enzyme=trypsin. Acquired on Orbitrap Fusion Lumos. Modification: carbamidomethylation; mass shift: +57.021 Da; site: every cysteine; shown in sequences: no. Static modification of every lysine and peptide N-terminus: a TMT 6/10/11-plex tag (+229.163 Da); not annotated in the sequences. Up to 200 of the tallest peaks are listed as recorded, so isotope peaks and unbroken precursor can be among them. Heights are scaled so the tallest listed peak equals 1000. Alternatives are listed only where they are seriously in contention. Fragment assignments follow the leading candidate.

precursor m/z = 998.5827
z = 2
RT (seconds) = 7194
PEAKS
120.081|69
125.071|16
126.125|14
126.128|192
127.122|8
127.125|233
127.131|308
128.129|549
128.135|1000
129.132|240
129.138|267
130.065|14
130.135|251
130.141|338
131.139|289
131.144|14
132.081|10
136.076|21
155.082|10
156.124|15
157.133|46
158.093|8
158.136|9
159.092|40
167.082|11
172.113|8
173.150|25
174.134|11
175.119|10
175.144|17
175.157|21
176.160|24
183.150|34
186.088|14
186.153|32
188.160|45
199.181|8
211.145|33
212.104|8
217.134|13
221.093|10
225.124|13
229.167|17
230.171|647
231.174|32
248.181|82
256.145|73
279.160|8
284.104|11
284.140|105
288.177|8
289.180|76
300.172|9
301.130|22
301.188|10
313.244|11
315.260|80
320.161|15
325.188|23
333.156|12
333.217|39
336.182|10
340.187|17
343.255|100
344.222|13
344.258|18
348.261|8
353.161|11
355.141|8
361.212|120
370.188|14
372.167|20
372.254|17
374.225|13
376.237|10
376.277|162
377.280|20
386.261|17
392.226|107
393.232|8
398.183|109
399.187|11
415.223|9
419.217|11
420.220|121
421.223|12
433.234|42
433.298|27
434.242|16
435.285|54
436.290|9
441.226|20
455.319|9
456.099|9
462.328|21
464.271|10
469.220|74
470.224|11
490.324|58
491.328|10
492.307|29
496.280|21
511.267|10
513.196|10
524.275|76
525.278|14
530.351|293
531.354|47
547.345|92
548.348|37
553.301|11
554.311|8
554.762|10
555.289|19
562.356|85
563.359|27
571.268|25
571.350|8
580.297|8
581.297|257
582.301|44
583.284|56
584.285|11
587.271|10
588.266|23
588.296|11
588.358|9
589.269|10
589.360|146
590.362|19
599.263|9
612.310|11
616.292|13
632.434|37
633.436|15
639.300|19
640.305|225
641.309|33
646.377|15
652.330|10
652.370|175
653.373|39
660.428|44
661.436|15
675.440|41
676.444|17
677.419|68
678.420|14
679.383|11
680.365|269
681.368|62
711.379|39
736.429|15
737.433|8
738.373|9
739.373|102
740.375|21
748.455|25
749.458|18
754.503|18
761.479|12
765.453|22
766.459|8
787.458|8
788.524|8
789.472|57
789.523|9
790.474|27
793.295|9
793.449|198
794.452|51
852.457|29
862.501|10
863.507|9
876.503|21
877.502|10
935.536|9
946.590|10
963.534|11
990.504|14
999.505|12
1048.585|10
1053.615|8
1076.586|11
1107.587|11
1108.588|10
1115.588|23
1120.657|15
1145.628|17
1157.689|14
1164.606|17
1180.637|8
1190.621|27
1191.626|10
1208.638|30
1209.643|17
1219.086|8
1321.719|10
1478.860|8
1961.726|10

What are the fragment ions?
| m/z | ion |
|---|---|
| 120.081 | imm(F) |
| 126.125 | reporter ion |
| 126.128 | reporter ion |
| 127.122 | reporter ion |
| 127.125 | reporter ion |
| 127.131 | reporter ion |
| 128.129 | reporter ion |
| 128.135 | reporter ion |
| 129.132 | reporter ion |
| 129.138 | reporter ion |
| 130.135 | reporter ion |
| 130.141 | reporter ion |
| 131.139 | reporter ion |
| 131.144 | reporter ion |
| 159.092 | imm(W) |
| 230.171 | cleaved tag |
| 231.174 | cleaved tag 13C |
| 315.260 | a_1+ |
| 343.255 | b_1+ |
| 344.258 | b_1+ 13C |
| 376.277 | y_1+ |
| 377.280 | y_1+ 13C |
| 462.328 | a_2+ |
| 490.324 | b_2+ |
| 491.328 | b_2+ 13C |
| 547.345 | b_3+ |
| 548.348 | b_3+ 13C |
| 562.356 | y_2+ |
| 563.359 | y_2+ 13C |
| 632.434 | a_4+ |
| 633.436 | a_4+ 13C |
| 660.428 | b_4+ |
| 661.436 | b_4+ 13C |
| 675.440 | y_3+ |
| 676.444 | y_3+ 13C |
| 761.479 | a_5+ |
| 788.524 | y_4+ |
| 789.472 | b_5+ |
| 790.474 | b_5+ 13C |
| 876.503 | b_6+ |
| 877.502 | b_6+ 13C |
| 935.536 | a_7+ |
| 946.590 | y_6+ |
| 963.534 | b_7+ |
| 1107.587 | b_9+ |
| 1108.588 | b_9+ 13C |
| 1120.657 | y_8+ |
| 1180.637 | a_10+ |
| 1190.621 | b_10-H2O+ |
| 1191.626 | b_10-H2O+ 13C |
| 1208.638 | b_10+ |
| 1209.643 | b_10+ 13C |
| 1321.719 | b_11+ |

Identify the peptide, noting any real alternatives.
{"LFGIESSSGTILWK": 0.99}